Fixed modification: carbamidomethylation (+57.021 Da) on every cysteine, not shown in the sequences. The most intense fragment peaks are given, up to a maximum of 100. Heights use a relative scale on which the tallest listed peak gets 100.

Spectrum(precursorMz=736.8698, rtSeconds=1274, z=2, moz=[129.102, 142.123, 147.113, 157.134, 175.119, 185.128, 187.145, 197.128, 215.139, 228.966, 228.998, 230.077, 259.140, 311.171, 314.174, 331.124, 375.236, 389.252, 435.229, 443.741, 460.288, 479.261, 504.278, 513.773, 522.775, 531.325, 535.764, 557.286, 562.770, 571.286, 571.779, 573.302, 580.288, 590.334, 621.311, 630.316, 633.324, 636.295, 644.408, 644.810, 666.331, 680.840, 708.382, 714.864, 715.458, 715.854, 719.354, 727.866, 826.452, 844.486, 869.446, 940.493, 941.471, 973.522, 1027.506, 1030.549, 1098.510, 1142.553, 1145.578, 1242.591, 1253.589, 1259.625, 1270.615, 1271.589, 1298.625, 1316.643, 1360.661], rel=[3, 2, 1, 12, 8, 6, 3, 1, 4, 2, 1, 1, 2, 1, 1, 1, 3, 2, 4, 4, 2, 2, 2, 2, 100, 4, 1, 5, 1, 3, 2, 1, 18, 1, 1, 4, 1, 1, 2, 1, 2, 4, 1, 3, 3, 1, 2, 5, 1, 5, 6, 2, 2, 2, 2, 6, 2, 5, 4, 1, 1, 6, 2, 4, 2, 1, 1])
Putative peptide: AIEN[+0.9840]SAPREEVTR [99%]
PTMs: deamidation on N4
Calculated monoisotopic mass: 1471.7267 Da
Precursor error: -1.1 ppm
Matched intensity: 69%
Bonds covered: 9 of 12
Stretches of unproven order: A1-I2, P7-R8, V11-T12
Ions assigned:
522.775	y9 2+
580.288	y10 2+
157.134	a2
175.119	y1
185.128	b2
869.446	y7-NH3
727.866	precursor-H2O 2+
1142.553	y10-NH3
1271.589	y11-NH3
435.229	y7-NH3 2+
443.741	y7 2+
375.236	y3
571.286	y10-H2O 2+
940.493	y8-NH3
479.261	y8 2+
1098.510	b10
1298.625	b12
1027.506	y9-NH3
504.278	y4
571.779	y10-NH3 2+
259.140	y2-NH3
513.773	y9-H2O 2+
1270.615	y11-H2O
644.810	y11 2+
314.174	b3
636.295	y11-NH3 2+
633.324	y5

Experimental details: Sample conditions: organism: Metallosphaera javensis; material: whole cells; treatment: none (host monoculture). The enzyme used for digestion was trypsin. Fragmentation: HCD; instrument: Orbitrap Exploris 480.